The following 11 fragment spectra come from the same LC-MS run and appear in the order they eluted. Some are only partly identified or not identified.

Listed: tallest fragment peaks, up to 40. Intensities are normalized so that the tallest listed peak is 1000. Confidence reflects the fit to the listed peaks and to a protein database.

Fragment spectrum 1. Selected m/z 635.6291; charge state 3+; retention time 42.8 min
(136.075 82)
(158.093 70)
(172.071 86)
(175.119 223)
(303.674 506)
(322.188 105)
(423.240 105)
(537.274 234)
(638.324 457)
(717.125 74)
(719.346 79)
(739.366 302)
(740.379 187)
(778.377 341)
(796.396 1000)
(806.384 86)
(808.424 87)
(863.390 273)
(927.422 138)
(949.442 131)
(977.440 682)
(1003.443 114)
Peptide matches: {"NLRDYGSGNMGTTNTFR picked at isotope +1": "99%"}
Calculated monoisotopic mass: 1902.8643 Da
Protein match: Glycerol-3-phosphate acyltransferase (plsY, P59255)
Stretches of unproven order: N1-G6
Peak labels: Imm-Y at 136.075 | y1-17 at 158.093 | internal-GN at 172.071 | y1 at 175.119 | y2 at 322.188 | y3 at 423.240 | y4 at 537.274 | y5 at 638.324 | b6 at 719.346 | y6 at 739.366 | y7-18 at 778.377 | y7 at 796.396 | b7 at 806.384 | b8 at 863.390 | y8 at 927.422 | a9 at 949.442 | b9 at 977.440

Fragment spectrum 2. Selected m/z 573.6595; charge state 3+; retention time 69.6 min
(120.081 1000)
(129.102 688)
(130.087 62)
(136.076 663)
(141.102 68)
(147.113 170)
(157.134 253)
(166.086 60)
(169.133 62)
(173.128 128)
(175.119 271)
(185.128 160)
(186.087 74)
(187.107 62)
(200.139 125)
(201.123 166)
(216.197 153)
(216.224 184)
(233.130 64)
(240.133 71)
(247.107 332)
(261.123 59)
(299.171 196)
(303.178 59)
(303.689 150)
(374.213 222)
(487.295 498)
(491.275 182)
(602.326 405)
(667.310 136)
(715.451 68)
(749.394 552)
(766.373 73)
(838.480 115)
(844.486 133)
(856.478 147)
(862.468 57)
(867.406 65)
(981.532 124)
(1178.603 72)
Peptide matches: {"IANLKQTSIFDLAQR picked at isotope +1": "99%"}
Calculated monoisotopic mass: 1716.9523 Da
Protein match: Putative ABC transporter ATP-binding protein SMU_1934c (sdcBA, Q93D97)
Stretches of unproven order: I1-A2, L4-K5, Q6-S8
Peak labels: Imm-F at 120.081 | a2 at 157.134 | internal-SI-28 at 173.128 | y1 at 175.119 | b2 at 185.128 | internal-AN at 186.087 | internal-SI at 201.123 | b3 at 299.171 | y2 at 303.178 | y3 at 374.213 | y4 at 487.295 | y5 at 602.326 | y6 at 749.394 | b8-18 at 838.480 | b8 at 856.478 | y7 at 862.468 | y10 at 1178.603

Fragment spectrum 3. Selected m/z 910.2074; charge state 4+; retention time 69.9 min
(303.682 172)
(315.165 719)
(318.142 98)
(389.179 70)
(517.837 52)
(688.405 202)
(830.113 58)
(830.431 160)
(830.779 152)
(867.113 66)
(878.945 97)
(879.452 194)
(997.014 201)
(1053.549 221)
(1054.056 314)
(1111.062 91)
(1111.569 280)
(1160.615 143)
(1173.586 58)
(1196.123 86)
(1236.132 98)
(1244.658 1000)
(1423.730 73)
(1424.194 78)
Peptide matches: {"SQVFSTAADNQPAVDIHVLQGERPMAADNKTLGR picked at isotope +1": "50%", "SQVFSTAADN(+0.98)QPAVDIHVLQGERPMAADNKTLGR": "25%", "SQVFSTAADNQ(+0.98)PAVDIHVLQGERPMAADNKTLGR": "10%"}
Deamidation and a 13C precursor both add about 1 Da.
Protein match: Chaperone protein DnaK (dnaK, O06942)
Peak labels (first sequence): b3 at 315.165 | y6 at 688.405 | y23(3+) at 830.113 | y16(2+) at 878.945 | y16(2+) 13C at 879.452 | y18(2+) at 997.014 | y19(2+) at 1053.549 | y19(2+) 13C at 1054.056 | y20(2+) at 1111.062 | y20(2+) 13C at 1111.569 | y21(2+) at 1160.615 | y11 at 1173.586 | y22(2+) at 1196.123 | y23-17(2+) at 1236.132 | y23(2+) at 1244.658

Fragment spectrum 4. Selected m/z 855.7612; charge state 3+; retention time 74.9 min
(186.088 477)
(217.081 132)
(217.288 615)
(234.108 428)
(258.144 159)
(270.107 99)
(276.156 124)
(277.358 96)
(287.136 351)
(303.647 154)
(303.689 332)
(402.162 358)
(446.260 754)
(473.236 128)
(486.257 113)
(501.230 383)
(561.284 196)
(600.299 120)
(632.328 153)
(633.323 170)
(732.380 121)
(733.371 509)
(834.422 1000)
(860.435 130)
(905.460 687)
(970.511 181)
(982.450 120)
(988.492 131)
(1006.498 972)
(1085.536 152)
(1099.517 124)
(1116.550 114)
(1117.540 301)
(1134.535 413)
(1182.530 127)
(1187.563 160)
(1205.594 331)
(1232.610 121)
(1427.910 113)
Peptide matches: {"NATDVVKLEDFQAQTATTADGIEK": "99%"}
Calculated monoisotopic mass: 2564.2606 Da
Precursor mass error: +0.5 ppm
Protein match: Phosphoglucomutase (IGS65_002860, A0AAX1K4R5)
Stretches of unproven order: N1-A2, K7-E9, A13-Q14, G21-I22, E23-K24
Peak labels: b2 at 186.088 | internal-TD at 217.081 | y2-18 at 258.144 | b3-17 at 270.107 | y2 at 276.156 | b3 at 287.136 | b4 at 402.162 | y4 at 446.260 | a5 at 473.236 | internal-KLED at 486.257 | b5 at 501.230 | y5 at 561.284 | b6 at 600.299 | y6 at 632.328 | y7 at 733.371 | y8 at 834.422 | y9 at 905.460 | b9 at 970.511 | y10-18 at 988.492 | y10 at 1006.498 | b10 at 1085.536 | y11-18 at 1116.550 | y11-17 at 1117.540 | y12 at 1205.594 | b11 at 1232.610

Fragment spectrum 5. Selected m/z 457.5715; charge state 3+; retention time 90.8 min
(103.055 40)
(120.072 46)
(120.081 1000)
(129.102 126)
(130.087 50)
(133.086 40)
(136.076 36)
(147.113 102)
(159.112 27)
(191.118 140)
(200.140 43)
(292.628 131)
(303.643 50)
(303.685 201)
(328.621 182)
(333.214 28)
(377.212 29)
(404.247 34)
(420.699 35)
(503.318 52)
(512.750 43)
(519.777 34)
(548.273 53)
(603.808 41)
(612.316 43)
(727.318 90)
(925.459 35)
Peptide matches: {"FANIGDVIVASVK plus a calcium ion in place of two protons (+37.947 Da), site not determined": "90%"}
Protein match: Large ribosomal subunit protein uL14 (rplN, Q8DS23)
Peak labels: Imm-F at 120.081 | y1-18 at 129.102 | y1-17 at 130.087 | y1 at 147.113 | a2 at 191.118 | y3 at 333.214 | y4 at 404.247 | y5 at 503.318 | y10(2+) at 519.777 | y12-17(2+) at 603.808 | y12(2+) at 612.316 | y9 at 925.459

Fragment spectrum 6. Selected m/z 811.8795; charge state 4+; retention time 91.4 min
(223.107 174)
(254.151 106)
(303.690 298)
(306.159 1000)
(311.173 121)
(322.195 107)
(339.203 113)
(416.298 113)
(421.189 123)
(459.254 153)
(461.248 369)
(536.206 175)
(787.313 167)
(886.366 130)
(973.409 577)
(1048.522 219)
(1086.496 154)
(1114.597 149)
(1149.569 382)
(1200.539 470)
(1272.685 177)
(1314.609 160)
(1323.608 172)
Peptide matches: {"AFKNPLQLSYDTSGDEYLNLSVNHDDMR picked at isotope +2": "50%", "AFKNPLQ(+0.98)LSYDTSGDEYLNLSVNHDDMR picked at isotope +1": "20%", "AFKNPLQLSYDTSGDEYLN(+0.98)LSVNHDDMR picked at isotope +1": "15%", "AFKN(+0.98)PLQLSYDTSGDEYLNLSVNHDDMR picked at isotope +1": "5%"}
Deamidation and a 13C precursor both add about 1 Da.
Protein match: YfhO family protein (IGS65_006975, A0AAX1K128)
Peak labels (first sequence): y2 at 306.159 | internal-PLQ at 339.203 | y3 at 421.189 | b4 at 461.248 | y4 at 536.206 | y6 at 787.313 | y8 at 973.409 | y9 at 1086.496 | y10 at 1200.539

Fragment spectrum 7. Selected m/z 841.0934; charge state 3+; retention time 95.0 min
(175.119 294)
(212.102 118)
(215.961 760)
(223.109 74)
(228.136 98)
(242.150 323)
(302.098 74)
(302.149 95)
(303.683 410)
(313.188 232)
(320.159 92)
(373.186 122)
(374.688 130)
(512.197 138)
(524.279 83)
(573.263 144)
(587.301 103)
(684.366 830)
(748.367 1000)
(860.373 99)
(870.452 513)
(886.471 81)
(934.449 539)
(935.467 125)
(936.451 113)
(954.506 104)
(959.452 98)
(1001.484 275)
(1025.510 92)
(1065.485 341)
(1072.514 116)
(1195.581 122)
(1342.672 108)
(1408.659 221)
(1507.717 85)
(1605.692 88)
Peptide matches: {"AVAFTPNPSKVTELMWPM(+15.99)TVER picked at isotope +1": "90%"}
Calculated monoisotopic mass: 2519.2553 Da
Protein match: Phenylalanine--tRNA ligase beta subunit (pheT, A0AAX1K3I1)
Stretches of unproven order: A1-A3, F4-K10, T12-L14, P17-E21
Peak labels: y1 at 175.119 | b3 at 242.150 | internal-AFT-18 at 302.149 | internal-PSK at 313.188 | internal-AFT at 320.159 | y6(2+) at 374.688 | y6-64 at 684.366 | y6 at 748.367 | y7-64 at 870.452 | y7 at 934.449 | y8-64 at 1001.484 | y8 at 1065.485 | y11 at 1408.659 | y12 at 1507.717

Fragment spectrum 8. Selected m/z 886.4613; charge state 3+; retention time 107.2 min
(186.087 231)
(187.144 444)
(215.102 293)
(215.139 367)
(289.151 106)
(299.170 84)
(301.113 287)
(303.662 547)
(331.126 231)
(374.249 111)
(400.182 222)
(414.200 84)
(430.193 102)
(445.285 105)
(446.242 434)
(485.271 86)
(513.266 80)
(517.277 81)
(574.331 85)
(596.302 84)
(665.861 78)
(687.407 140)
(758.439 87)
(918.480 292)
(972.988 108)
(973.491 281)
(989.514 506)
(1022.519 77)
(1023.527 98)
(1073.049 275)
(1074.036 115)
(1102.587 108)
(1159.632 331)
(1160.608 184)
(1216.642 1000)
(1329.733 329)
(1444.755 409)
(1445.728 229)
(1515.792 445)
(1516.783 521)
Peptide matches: {"VN(+0.98)GQLTVSENVADLGGLAC(+57.02)ALEAAKR": "98%"}
Calculated monoisotopic mass: 2656.3490 Da
Precursor mass error: +4.9 ppm
Stretches of unproven order: V1-N2, G3-Q4, S8-V11, A24-R26
Peak labels: internal-GQ at 186.087 | internal-LT-28 at 187.144 | b2 at 215.102 | internal-LT at 215.139 | internal-GQL at 299.170 | internal-N(+0.98)GQ at 301.113 | internal-SEN at 331.126 | y3 at 374.249 | b4 at 400.182 | internal-N(+0.98)GQL at 414.200 | internal-VSEN at 430.193 | y4 at 445.285 | a5 at 485.271 | b5 at 513.266 | y5 at 574.331 | b6-18 at 596.302 | y6 at 687.407 | y7 at 758.439 | y8 at 918.480 | y19(2+) at 972.988 | y9 at 989.514 | y20(2+) at 1022.519 | y21(2+) at 1073.049 | y10 at 1102.587 | y11 at 1159.632 | y12 at 1216.642 | y13 at 1329.733 | y14 at 1444.755 | y15 at 1515.792 | y15 13C at 1516.783

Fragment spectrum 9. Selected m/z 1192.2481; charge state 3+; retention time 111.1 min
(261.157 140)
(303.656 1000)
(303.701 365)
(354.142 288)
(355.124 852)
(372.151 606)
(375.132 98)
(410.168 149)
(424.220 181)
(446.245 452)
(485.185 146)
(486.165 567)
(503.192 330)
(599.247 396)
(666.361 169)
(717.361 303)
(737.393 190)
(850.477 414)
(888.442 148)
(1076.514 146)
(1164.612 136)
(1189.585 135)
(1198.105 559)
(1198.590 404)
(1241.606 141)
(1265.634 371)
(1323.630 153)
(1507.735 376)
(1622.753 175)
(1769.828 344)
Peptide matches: {"QNEMILEAYSPLGTGSIFDNQTAQDLANKYNK picked at isotope +1": "90%"}
Calculated monoisotopic mass: 3572.7093 Da
Protein match: Aldo/keto reductase (IGS65_003940, A0AAX1K4Q6)
Stretches of unproven order: Q1-E3, I5-Y9, P11-I17, N20-Q21, A23-D25, N28-K29, N31-K32
Peak labels: y2 at 261.157 | b3-18 at 354.142 | b3-17 at 355.124 | b3 at 372.151 | internal-NEM at 375.132 | y3 at 424.220 | b4-18 at 485.185 | b4-17 at 486.165 | b4 at 503.192 | b5-17 at 599.247 | y5 at 666.361 | y6 at 737.393 | y7 at 850.477 | y10 at 1164.612 | y22-17(2+) at 1189.585 | y22(2+) at 1198.105 | y23(2+) at 1241.606 | y11 at 1265.634 | y13 at 1507.735 | y14 at 1622.753 | y15 at 1769.828

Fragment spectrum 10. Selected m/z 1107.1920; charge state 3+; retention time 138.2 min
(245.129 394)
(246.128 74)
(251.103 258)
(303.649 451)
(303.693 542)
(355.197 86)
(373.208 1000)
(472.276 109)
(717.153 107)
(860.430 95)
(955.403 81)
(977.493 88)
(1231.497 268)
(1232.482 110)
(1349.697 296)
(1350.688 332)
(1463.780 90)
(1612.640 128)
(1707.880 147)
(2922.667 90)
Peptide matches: {"SYMPEKYNC(+57.02)YFEPFIGGGALFFDLVPEK picked at isotope +1": "60%"}
Peak labels: internal-PF at 245.129 | b2 at 251.103 | y3-18 at 355.197 | y3 at 373.208 | y4 at 472.276 | y8-17 at 977.493 | y13 at 1349.697 | b12 at 1612.640

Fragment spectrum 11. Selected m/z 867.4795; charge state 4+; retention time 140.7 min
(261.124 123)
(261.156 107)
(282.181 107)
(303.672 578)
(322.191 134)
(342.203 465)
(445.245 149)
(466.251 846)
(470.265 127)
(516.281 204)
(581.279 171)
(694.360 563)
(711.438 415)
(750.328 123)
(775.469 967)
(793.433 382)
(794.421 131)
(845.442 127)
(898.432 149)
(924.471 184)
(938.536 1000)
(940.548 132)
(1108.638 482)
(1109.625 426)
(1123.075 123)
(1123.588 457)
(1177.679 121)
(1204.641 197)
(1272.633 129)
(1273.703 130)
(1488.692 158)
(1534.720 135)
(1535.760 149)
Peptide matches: {"DLLAGKLPN(+0.98)VFSDKFSGGALVDLGIYPIYAAIK": "85%", "DLLAGKLPNVFSDKFSGGALVDLGIYPIYAAIK picked at isotope +1": "5%"}
Deamidation and a 13C precursor both add about 1 Da.
Calculated monoisotopic mass: 3465.8799 Da
Precursor mass error: +2.6 ppm
Protein match: Gfo/Idh/MocA family oxidoreductase (IGS65_001655, A0AAX1K433)
Stretches of unproven order: D1-L3, A4-G5, K6-L7, P8-G18, A19-D22, G24-I25, P27-K33
Peak labels (first sequence): internal-YP at 261.124 | b3 at 342.203 | internal-PIYA at 445.245 | b5 at 470.265 | internal-PIYAA at 516.281 | b7 at 711.438 | y7 at 775.469 | b18(2+) at 924.471 | y8 at 938.536 | y10 at 1108.638 | b22(2+) at 1123.588

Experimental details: Material from Streptococcus mutans serotype C was analysed. Recorded for this sample: material: cytoplasmic membrane; medium: Terleckyj defined medium; genotype: wild type. Digested with trypsin. The instrument was Q Exactive HF.